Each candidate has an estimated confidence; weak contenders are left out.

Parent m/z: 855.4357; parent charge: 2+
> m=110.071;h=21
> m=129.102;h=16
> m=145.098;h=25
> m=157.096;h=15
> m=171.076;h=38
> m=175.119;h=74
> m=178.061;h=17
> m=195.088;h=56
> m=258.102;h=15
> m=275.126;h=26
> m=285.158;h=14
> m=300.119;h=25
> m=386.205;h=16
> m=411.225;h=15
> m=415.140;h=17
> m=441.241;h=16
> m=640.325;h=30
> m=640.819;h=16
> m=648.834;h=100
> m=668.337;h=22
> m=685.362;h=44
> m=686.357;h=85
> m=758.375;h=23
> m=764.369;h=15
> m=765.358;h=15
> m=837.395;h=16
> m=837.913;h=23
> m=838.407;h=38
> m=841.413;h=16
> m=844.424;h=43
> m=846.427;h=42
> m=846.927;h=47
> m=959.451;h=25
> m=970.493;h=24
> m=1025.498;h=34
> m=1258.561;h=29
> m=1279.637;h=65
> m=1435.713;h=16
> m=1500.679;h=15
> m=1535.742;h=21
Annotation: 648.834 is y13++, 175.119 is y1+, 1279.637 is y13-NH3+, 846.927 is prec-H2O++ isotope, 685.362 is y7+, 846.427 is prec-H2O++, 171.076 is internal P(ox)G, 1025.498 is b11+, 640.325 is y13-NH3++, 300.119 is internal GEP(ox), 970.493 is y10+, 668.337 is y7-NH3+, 1535.742 is b17+, 441.241 is y4-NH3+, 129.102 is a2+, 157.096 is b2+, 285.158 is b4+
Leading candidate: GVAGEP(ox)GRDGLP(ox)GGP(ox)GLR
ID confidence: 0.40
Lower-ranked matches: none of these - 0.60

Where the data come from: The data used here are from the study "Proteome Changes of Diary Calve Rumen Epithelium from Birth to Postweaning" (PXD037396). The sample comes from Bos taurus. Conditions of this sample: strain: Holstein; material: rumen epithelium. Digest: trypsin. Instrument and fragmentation method: Q Exactive HF, HCD.